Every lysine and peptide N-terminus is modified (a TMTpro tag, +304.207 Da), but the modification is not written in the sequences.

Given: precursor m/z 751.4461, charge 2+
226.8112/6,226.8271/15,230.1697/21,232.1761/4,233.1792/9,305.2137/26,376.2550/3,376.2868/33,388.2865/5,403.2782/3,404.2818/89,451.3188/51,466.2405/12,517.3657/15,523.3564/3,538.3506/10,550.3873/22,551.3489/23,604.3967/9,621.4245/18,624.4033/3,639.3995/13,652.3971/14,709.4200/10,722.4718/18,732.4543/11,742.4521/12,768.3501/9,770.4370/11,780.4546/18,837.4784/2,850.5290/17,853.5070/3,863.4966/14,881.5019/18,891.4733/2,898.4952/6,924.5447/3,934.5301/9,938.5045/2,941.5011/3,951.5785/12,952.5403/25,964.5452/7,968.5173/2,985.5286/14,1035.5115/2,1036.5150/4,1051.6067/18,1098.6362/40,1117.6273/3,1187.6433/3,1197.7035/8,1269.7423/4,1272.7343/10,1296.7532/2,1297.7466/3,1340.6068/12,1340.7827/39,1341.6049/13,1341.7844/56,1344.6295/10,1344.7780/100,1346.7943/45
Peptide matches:
1. VLSQMTSK - high, 99%
Formula: C53[13C]14H118N12[15N]4O19S
Monoisotopic mass: 1500.8831 Da
Explained intensity: 31%
Cleavages seen: 7 of 7
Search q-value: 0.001
Neutral mass: 1500.878 Da
Order not shown by the fragments: none
Interpreted peaks: intact tag (305.21), a1 (376.29), b1 (404.28), y1 (451.32), b2 (517.37), y2 (538.35), b3 (604.40), y3 (639.40), b4 (732.45), y4 (770.44), b5 (863.50), y5 (898.50), b6 (964.55), y6 (985.53)
Likely interfering peptide: VFTGATAVK (2+), giving y2 (550.39), b2 (551.35), y3 (621.42), b3 (652.40), b4 (709.42), y4 (722.47), b5 (780.45), y6 (850.53), b6 (881.50), y7 (951.58), b7 (952.54), b8 (1051.61)

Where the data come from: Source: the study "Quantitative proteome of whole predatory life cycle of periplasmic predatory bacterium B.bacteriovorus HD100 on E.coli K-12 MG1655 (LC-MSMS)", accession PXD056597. Source species: Bdellovibrio bacteriovorus HD100. Recorded for this sample: strain: HD100 and K-12 MG1655; material: cell pellet; genotype: wild type; medium: Ca/HEPES buffer. Digest: trypsin. Data were collected on Orbitrap Fusion Lumos.